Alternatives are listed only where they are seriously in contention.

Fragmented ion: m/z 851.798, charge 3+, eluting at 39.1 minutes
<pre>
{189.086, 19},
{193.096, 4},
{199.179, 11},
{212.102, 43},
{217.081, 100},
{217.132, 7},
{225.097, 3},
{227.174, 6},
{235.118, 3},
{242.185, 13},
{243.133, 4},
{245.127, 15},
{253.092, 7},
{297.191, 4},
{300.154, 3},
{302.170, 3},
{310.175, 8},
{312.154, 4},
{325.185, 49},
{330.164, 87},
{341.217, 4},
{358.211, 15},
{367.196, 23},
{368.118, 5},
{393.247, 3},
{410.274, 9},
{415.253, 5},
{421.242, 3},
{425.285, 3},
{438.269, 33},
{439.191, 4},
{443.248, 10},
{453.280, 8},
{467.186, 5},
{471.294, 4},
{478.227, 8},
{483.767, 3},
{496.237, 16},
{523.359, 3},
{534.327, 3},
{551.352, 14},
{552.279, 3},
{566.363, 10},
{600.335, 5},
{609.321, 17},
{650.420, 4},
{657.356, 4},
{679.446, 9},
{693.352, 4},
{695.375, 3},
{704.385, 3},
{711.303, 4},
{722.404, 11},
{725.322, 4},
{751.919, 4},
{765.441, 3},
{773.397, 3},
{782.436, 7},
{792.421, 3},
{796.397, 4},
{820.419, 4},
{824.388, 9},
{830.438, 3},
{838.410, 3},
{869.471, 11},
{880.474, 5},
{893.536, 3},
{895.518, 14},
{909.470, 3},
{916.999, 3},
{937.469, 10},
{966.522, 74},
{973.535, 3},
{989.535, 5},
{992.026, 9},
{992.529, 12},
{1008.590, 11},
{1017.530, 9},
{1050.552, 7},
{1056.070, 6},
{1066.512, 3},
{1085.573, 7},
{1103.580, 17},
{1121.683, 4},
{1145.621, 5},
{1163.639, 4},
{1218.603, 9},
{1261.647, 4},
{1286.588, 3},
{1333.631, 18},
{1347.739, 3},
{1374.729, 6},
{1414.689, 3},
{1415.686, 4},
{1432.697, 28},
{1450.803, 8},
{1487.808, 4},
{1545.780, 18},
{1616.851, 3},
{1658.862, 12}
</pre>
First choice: SELIKPNILIVDDHPFIIEGYK
Assignment confidence: very strong
PTMs: none
Chemical formula: C120H189N27O34
Theoretical neutral mass: 2552.3890 Da
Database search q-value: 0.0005
Protein: Response regulator receiver protein (Fjoh_0792, A5FLT8)
Protein positions: 10-31
Taxon: Flavobacterium johnsoniae
Observed mass: 2552.372 Da
Order taken from the database: S1-E2, P6-N7, Y21-K22
Annotated peaks:
* 189.09 = a2
* 199.18 = LI-CO internal
* 212.10 = PN internal
* 217.08 = b2
* 217.13 = PF-CO internal
* 225.10 = DH-CO internal
* 227.17 = LI internal
* 235.12 = HP internal
* 242.19 = IK internal
* 243.13 = EL internal
* 245.13 = PF internal
* 253.09 = DH internal
* 300.15 = IEG internal
* 302.17 = a3
* 310.18 = y2
* 312.15 = b3-H2O
* 325.19 = PNI internal
* 330.16 = b3
* 341.22 = NIL internal
* 358.21 = PFI internal
* 367.20 = y3
* 368.12 = DDH internal
* 415.25 = a4
* 438.27 = PNIL internal
* 443.25 = b4
* 453.28 = IKPN internal
* 467.19 = VDDH internal
* 471.29 = PFII internal
* 478.23 = y4-H2O
* 483.77 = y8^2
* 496.24 = y4
* 551.35 = PNILI internal
* 600.34 = PFIIE internal
* 609.32 = y5
* 650.42 = PNILIV internal
* 657.36 = PFIIEG internal
* 704.39 = y6-H2O
* 722.40 = y6
* 773.40 = y13^2
* 782.44 = b7
* 869.47 = y7
* 895.52 = b8
* 966.52 = y8
* 992.03 = y17^2
* 992.53 = y17^2+i
* 1056.07 = y18^2
* 1085.57 = y9-H2O
* 1103.58 = y9
* 1121.68 = b10
* 1218.60 = y10
* 1333.63 = y11
* 1414.69 = y12-H2O
* 1415.69 = y12-NH3
* 1432.70 = y12
* 1450.80 = b13
* 1545.78 = y13
* 1658.86 = y14

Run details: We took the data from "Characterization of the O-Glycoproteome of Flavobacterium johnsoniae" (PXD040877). Source species: Flavobacterium johnsoniae UW101. The sample: strain: UW101; material: soluble fraction; extract: SDS-PAGE gel bands, trypsin digest. The digesting enzyme was trypsin. Acquired on Orbitrap Fusion Lumos.